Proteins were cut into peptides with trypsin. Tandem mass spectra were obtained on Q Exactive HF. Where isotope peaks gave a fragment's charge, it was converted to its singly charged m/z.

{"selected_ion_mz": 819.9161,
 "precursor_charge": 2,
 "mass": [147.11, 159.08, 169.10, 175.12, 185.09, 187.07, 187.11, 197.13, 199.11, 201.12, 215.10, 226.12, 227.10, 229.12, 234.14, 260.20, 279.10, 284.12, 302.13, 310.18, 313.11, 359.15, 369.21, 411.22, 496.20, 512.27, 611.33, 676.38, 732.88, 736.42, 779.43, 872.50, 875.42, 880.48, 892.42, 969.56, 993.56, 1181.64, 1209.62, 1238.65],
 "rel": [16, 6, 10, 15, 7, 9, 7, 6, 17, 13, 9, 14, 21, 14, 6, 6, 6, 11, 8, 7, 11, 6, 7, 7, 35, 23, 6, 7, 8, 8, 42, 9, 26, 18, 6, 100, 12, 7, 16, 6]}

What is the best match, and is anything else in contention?
SSPEGPDPPVLTEVSK [near certain, 99%]

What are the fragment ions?
y1 +K 147.11
y2 +S 234.14
y6 676.38
y8 +PV 872.50
y9 +P 969.56
y11 +PD 1181.64
y12 +G 1238.65
y14^2 +PE 732.88
int(PEG) 284.12
int(PEGPD) 496.20

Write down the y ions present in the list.
y1, y2, y6, y8, y9, y11, y12 and y14.

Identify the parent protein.
Histone-lysine N-methyltransferase 2A (KMT2A, Q03164), residues 1684 to 1699.